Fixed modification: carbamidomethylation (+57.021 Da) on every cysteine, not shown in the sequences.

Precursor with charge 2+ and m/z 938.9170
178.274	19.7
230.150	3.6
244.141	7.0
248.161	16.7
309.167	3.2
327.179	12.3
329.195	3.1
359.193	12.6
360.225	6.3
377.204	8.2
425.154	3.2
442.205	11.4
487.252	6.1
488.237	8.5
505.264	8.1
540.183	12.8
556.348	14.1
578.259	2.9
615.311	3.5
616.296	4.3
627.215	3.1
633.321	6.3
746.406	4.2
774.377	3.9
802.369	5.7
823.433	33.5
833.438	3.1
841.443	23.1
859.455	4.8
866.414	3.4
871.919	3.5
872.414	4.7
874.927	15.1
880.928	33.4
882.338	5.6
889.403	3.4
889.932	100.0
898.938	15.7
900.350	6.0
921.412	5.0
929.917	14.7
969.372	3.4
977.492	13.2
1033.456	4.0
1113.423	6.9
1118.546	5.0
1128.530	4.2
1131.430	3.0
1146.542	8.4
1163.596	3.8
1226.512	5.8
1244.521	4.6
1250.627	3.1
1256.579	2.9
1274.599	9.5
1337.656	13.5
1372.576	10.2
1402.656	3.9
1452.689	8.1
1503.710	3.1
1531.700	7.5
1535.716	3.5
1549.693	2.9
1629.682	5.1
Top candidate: RST(ph)DSSSVSGSLQQETK, 0.60; or RS(ph)TDSSSVSGSLQQETK, 0.40
The peaks do not settle the modification site.
Observed mass: 1875.819 Da
Labelled peaks for the first candidate:
* 230.150 = y2-H2O
* 244.141 = b2
* 248.161 = y2
* 327.179 = b3-H3PO4
* 359.193 = y3-H2O
* 377.204 = y3
* 425.154 = b3
* 442.205 = b4-H3PO4
* 487.252 = y4-H2O
* 488.237 = y4-NH3
* 505.264 = y4
* 540.183 = b4
* 615.311 = y5-H2O
* 616.296 = y5-NH3
* 627.215 = b5
* 633.321 = y5
* 746.406 = y6
* 802.369 = b8-H3PO4
* 833.438 = y7
* 882.338 = b8-H2O
* 889.403 = b9-H3PO4
* 889.932 = parent-H3PO4²⁺
* 900.350 = b8
* 929.917 = parent-H2O²⁺
* 969.372 = b9-H2O
* 977.492 = y9
* 1033.456 = b11-H3PO4
* 1113.423 = b11-H2O
* 1131.430 = b11
* 1146.542 = b12-H3PO4
* 1163.596 = y11
* 1226.512 = b12-H2O
* 1244.521 = b12
* 1250.627 = y12
* 1274.599 = b13-H3PO4
* 1337.656 = y13
* 1372.576 = b13
* 1402.656 = b14-H3PO4
* 1452.689 = y14
* 1531.700 = b15-H3PO4
* 1535.716 = y15-H3PO4
* 1629.682 = b15

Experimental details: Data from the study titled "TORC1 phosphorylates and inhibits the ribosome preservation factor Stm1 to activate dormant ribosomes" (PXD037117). Species in the dataset: Saccharomyces cerevisiae and Homo sapiens. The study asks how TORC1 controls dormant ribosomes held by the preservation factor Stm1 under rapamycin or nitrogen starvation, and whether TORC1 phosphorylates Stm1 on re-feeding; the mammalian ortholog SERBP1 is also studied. Conditions of this sample: extract: phosphopeptides (Fe(III)-IMAC enrichment). Run on Orbitrap Fusion Lumos.